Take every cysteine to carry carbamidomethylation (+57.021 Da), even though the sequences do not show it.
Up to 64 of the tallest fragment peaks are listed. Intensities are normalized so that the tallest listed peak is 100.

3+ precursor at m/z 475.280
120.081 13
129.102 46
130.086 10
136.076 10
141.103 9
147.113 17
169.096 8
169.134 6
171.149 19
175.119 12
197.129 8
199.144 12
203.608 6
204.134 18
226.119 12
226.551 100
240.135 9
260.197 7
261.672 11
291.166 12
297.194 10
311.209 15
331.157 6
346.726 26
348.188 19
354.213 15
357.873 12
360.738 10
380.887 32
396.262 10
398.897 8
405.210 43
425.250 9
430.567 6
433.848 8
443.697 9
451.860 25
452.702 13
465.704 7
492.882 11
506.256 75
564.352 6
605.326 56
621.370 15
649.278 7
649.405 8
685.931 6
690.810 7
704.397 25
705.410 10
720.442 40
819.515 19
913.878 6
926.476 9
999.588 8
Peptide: APQKPVVVVTGGSGK - 99%
Modified residues: none
Formula: C63H110N18O19
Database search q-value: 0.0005
Precursor neutral mass: 1422.818 Da
Peptide ends: one end was not made by the enzyme
Order taken from the database: A1-P2, P5-V6
Matched peaks: y1-H2O 129.102; y1-NH3 130.086; a2 141.103; y1 147.113; b2 169.096; internal PV-CO 169.134; internal VV-CO 171.149; internal PV 197.129; internal VV 199.144; y2 204.134; internal PQ 226.119; y3 291.166; y4-NH3 331.157; y4 348.188; internal PQK 354.213; y5 405.210; b4 425.250; y6 506.256; y12++ 564.352; y7 605.326; b6 621.370; internal PQKPVV 649.405; y8 704.397; b7 720.442; b8 819.515; y11 999.588

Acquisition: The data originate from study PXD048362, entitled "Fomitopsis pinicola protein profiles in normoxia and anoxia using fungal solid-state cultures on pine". Derived from Fomitopsis pinicola. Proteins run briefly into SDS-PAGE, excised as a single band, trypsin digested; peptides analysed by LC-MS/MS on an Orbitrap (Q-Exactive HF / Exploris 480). The protein sample was treated with trypsin for digestion. Run on Orbitrap Exploris 480.